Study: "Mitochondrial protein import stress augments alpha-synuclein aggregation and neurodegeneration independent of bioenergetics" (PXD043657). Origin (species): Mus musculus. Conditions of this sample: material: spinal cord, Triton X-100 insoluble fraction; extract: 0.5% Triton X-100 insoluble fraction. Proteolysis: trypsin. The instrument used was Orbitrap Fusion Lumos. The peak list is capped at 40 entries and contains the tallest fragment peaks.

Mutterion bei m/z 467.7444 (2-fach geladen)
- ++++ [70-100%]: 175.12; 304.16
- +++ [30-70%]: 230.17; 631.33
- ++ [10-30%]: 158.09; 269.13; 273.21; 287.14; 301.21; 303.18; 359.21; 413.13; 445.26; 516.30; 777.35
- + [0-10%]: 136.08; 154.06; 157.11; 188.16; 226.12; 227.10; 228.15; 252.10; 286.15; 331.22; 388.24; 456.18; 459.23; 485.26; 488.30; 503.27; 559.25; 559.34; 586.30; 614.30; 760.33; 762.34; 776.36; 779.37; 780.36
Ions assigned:
m/z 175.12: y(1) +R
m/z 304.16: y(2) +E
m/z 301.21: b(1) +[TMT6plex]-A
m/z 388.24: b(2) +S
m/z 445.26: b(3) +G
m/z 516.30: b(4) +A
m/z 631.33: b(5) +D
m/z 157.11: y(1)-H2O
m/z 158.09: y(1)-NH3
m/z 286.15: y(2)-H2O
m/z 287.14: y(2)-NH3
m/z 273.21: a(1)
m/z 488.30: a(4)
m/z 459.23: parent-NH3++
m/z 230.17: whole tag
Peptide: [TMT6plex]-ASGADER (very high)
Mods: a TMT 6/10/11-plex tag on the N-terminus
Elemental formula: C34[13C]4H64N11[15N]O15
Theoretical neutral mass: 933.4719 Da
Precursor error: +2.5 ppm
Matched intensity: 68%
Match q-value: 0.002
Neutral mass: 933.474 Da
Order not shown by the fragments: none